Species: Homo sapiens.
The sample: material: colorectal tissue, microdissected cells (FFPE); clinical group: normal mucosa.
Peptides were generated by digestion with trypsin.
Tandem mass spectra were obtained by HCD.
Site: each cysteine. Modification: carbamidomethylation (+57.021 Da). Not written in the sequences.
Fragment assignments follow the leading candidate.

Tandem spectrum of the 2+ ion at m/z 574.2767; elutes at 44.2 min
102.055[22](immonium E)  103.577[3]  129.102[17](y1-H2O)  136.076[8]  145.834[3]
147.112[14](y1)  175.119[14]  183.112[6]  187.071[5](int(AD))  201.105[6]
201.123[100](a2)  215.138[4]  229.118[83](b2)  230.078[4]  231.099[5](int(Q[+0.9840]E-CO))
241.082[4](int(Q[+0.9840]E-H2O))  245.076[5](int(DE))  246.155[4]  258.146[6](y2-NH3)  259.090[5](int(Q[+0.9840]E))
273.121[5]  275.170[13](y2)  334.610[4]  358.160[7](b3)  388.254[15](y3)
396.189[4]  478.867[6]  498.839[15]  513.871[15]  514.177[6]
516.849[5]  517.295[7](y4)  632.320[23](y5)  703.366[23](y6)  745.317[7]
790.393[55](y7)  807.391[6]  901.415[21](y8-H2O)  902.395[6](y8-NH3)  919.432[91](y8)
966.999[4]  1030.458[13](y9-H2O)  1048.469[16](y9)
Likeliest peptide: VQ[+0.9840]ESADELQK
Confidence: 0.99
Competing matches: nothing close
Molecular formula: C47H78N12O21
Calculated mass: 1146.5404 Da
Cleavages seen: 9 of 9
Protein match: ADP-ribosylation factor 5 (ARF5, P84085)
Residues: 100-109
Species: Homo sapiens
Precursor neutral mass: 1146.539 Da
Order not shown by the fragments: none